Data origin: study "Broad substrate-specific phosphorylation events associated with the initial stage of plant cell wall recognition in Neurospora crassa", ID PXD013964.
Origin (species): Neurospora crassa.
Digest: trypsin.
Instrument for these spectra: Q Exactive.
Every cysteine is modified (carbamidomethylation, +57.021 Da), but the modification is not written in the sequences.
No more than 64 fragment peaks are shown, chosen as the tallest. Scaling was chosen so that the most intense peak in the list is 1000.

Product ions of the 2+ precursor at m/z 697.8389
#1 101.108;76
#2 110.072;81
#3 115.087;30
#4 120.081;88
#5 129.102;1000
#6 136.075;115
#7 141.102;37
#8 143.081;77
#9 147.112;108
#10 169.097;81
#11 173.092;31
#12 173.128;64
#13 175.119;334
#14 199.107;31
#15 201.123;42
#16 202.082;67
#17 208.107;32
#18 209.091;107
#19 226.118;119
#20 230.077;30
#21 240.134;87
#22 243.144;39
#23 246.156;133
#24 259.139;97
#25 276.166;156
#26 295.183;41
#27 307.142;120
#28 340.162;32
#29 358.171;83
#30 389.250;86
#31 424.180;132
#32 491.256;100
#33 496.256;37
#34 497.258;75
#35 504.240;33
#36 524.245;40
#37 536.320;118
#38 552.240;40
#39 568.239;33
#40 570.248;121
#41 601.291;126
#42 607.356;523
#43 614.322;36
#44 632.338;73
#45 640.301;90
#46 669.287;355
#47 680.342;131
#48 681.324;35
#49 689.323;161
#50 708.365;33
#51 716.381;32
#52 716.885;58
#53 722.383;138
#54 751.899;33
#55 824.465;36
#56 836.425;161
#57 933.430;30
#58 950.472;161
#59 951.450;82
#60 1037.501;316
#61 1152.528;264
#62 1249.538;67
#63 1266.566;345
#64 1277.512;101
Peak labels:
y1: 175.119
y2: 276.166
y3: 389.250
y4: 536.320
y5: 607.356
y6: 722.383
y7: 836.425
y8: 950.472
y9: 1037.501
y10: 1152.528
y11: 1266.566
b2: 243.144
b3: 358.171
y2-NH3: 259.139
y11-NH3: 1249.538
b2-NH3: 226.118
b3-H2O: 340.162
a1: 101.108
prec-NH3^2: 689.323
internal SN: 202.082
internal ND: 230.077
imm(F): 120.081
Leading candidate: KNDSNNDAFITR [99%]
Mods: none
Formula: C57H91N19O22
Backbone bonds with an ion: 11 of 11
Protein match: RNA binding protein (NCU02765, Q7SE29)
Residues: 104-115
Residues whose order the peaks leave open: none